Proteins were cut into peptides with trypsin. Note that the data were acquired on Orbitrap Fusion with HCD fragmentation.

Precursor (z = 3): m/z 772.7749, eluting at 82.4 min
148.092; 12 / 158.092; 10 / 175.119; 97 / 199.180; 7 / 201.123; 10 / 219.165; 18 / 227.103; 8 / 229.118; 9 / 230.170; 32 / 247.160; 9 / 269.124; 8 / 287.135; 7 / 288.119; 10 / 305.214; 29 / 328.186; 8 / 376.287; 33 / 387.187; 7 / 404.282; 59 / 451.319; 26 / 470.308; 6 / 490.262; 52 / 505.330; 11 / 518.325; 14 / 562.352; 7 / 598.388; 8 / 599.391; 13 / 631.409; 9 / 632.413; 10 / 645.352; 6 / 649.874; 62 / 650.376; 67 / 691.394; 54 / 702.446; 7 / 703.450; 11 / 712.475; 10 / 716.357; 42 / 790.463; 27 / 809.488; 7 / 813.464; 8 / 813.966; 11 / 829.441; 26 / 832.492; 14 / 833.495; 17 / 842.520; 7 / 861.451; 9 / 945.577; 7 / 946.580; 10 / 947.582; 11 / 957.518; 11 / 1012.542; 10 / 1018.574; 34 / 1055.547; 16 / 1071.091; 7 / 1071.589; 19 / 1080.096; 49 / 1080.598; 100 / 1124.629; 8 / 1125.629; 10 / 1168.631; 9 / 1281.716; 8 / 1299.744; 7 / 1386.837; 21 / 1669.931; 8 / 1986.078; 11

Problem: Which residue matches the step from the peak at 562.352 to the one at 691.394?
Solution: The spacing of 129.042 matches glutamate (E), whose residue mass is 129.043.

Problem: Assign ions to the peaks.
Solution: y1 at 175.12; y4 at 490.26; y6 at 716.36; y7 at 829.44; y11 2+ at 649.87; y14 2+ at 813.46; b1 at 404.28; b2 at 505.33; b3 at 562.35; b4 at 691.39; b5 at 790.46; b7 at 1018.57; y1-NH3 at 158.09; y2-NH3 at 287.14; y9-NH3 at 1055.55; y10-NH3 at 1168.63; y11-NH3 at 1281.72; a1 at 376.29; LS internal at 201.12; PE internal at 227.10; EV internal at 229.12; TGE internal at 288.12; VLD internal at 328.19; TGEV internal at 387.19; ILSR internal at 470.31; intact tag at 305.21; y11 2+ 13C at 650.38; y14 2+ 13C at 813.97

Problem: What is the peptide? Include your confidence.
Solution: [TMTpro]-VTGEVLDILSRLPESVER (very high)

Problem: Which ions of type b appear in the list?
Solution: b1, b2, b3, b4, b5 and b7.